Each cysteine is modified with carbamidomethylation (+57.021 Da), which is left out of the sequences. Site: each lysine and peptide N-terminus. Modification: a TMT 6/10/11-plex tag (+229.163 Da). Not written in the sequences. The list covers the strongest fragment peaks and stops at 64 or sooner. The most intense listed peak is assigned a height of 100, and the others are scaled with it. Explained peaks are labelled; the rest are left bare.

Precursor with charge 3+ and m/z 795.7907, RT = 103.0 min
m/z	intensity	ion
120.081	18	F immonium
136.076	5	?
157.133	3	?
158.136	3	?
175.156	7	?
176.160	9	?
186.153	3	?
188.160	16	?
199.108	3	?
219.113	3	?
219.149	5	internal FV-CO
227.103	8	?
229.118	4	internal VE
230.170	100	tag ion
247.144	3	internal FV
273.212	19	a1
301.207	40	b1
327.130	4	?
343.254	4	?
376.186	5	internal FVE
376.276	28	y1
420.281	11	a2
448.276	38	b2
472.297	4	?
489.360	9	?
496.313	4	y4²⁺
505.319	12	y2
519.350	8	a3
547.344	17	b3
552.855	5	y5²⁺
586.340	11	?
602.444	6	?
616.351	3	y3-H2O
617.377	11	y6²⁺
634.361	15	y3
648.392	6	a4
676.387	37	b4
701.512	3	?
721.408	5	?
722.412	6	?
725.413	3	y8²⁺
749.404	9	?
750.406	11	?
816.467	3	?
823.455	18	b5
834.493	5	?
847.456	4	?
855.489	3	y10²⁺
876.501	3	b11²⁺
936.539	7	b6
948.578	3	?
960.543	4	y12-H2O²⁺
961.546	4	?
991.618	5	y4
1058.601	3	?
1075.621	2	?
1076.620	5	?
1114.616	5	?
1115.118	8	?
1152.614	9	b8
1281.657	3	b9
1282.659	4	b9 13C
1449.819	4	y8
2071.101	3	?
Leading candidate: AFVEFLTDEIKEEK (prob. 99%)
Chemical formula: C102[13C]12H180N19[15N]3O32
Precursor mass error: +2.3 ppm
Matched intensity: 72%
Bond coverage: 12 of 13
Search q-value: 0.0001
Organism: Mus musculus
Order not fixed by the main ion series: T7-D8

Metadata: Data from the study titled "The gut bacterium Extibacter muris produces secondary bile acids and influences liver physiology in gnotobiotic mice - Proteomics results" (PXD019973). The origin of the sample is Mus musculus. Experimental condition: material: liver. Digestion was done with trypsin. These spectra were measured on Q Exactive HF.